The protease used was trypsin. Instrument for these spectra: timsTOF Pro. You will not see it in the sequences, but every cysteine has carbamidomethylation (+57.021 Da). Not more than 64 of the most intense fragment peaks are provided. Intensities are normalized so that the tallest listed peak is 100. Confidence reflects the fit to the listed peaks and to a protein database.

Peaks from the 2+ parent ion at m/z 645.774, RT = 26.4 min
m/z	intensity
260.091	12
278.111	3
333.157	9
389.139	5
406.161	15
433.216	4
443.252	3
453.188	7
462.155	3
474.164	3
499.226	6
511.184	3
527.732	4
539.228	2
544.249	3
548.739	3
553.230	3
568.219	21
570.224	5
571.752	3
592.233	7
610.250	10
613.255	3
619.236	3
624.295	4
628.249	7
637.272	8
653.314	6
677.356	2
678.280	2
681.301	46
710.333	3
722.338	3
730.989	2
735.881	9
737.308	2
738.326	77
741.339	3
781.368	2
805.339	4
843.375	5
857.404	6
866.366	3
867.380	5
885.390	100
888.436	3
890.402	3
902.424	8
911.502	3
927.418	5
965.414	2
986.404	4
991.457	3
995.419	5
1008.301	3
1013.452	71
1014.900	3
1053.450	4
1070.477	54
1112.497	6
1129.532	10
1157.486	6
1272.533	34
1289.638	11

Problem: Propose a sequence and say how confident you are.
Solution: HWEDIGFQGSD (high)

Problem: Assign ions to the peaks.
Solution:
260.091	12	y3-H2O
278.111	3	?
333.157	9	internal GFQ
389.139	5	y4-NH3
406.161	15	y4
433.216	4	?
443.252	3	?
453.188	7	b3
462.155	3	?
474.164	3	?
499.226	6	?
511.184	3	?
527.732	4	?
539.228	2	?
544.249	3	?
548.739	3	?
553.230	3	y5
568.219	21	b4
570.224	5	?
571.752	3	?
592.233	7	y6-H2O
610.250	10	y6
613.255	3	?
619.236	3	?
624.295	4	?
628.249	7	?
637.272	8	p-NH3++
653.314	6	?
677.356	2	?
678.280	2	?
681.301	46	b5
710.333	3	a6
722.338	3	?
730.989	2	?
735.881	9	?
737.308	2	?
738.326	77	b6
741.339	3	?
781.368	2	?
805.339	4	?
843.375	5	?
857.404	6	a7
866.366	3	?
867.380	5	b7-H2O
885.390	100	b7
888.436	3	?
890.402	3	?
902.424	8	?
911.502	3	?
927.418	5	?
965.414	2	?
986.404	4	?
991.457	3	?
995.419	5	?
1008.301	3	?
1013.452	71	b8
1014.900	3	?
1053.450	4	b9-NH3
1070.477	54	b9
1112.497	6	?
1129.532	10	?
1157.486	6	?
1272.533	34	?
1289.638	11	?

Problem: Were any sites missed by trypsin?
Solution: No missed sites.

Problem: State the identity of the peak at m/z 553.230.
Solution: The annotation at m/z 553.230 is y5, which stands for the last 5 residues (FQGSD), charge 1+.